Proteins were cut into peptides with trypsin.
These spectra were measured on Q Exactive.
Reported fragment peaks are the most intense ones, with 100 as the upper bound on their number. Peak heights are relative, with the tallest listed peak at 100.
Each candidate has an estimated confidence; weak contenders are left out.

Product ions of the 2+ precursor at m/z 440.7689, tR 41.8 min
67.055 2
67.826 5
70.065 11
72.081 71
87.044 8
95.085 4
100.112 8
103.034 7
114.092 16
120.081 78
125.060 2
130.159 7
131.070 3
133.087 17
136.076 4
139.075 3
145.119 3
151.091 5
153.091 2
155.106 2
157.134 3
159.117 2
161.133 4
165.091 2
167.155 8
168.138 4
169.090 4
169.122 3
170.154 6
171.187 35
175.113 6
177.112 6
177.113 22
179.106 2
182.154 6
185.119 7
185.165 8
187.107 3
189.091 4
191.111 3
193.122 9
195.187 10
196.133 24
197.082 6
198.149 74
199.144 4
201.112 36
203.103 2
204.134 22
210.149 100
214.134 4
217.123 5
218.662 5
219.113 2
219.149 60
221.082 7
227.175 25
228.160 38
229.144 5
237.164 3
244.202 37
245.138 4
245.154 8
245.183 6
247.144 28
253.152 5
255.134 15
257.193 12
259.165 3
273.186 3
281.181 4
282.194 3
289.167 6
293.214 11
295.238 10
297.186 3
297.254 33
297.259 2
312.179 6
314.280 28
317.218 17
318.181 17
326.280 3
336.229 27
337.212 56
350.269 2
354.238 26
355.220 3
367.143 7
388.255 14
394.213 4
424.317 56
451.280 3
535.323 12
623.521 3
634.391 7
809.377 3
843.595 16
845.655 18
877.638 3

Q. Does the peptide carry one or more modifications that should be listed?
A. No, none.

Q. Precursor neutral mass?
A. The expression (m/z − 1.00728) × 2 evaluates to 879.523 Da.

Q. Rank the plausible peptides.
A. VFVFALGK
Confidence: 99%
Close rivals: none found

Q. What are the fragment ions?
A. Imm-V (72.08), Imm-F (120.08), y(2)-NH3 (187.11), y(2) (204.13), a(2) (219.15), b(2) (247.14), y(3) (317.22), int(VFA) (318.18), y(4) (388.26), int(FVF) (394.21), y(5) (535.32), y(6) (634.39)

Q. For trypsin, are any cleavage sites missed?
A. There are none.